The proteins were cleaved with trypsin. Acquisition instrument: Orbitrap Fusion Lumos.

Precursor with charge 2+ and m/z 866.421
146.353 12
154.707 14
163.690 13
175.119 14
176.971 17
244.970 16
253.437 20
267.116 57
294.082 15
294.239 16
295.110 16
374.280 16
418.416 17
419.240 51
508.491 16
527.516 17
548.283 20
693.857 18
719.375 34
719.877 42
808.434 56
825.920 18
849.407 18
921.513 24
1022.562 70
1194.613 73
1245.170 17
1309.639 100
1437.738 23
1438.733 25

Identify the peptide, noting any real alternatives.
M[+15.9949]FKDGDTIFIEPFR
Assignment confidence: 99%
Close rivals: none

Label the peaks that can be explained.
175.119: y1 +R; 419.240: y3 +PF; 548.283: y4 +E; 808.434: y6 +FI; 921.513: y7 +I; 1022.562: y8 +T; 1194.613: y10 +GD; 1309.639: y11 +D; 1437.738: y12 +K; 719.375: y12^2+; 295.110: b2 +M[+15.9949]F; 267.116: a2; 719.877: y12^2+ M+1; 1438.733: y12 M+1

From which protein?
Succinate dehydrogenase/fumarate reductase iron-sulfur subunit (Fjoh_0675, A5FM51), residues 90 to 103.

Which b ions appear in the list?
b2.

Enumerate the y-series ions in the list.
y1, y3, y4, y6, y7, y8, y10, y11 and y12.

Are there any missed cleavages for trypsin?
Uncut after K3; total 1.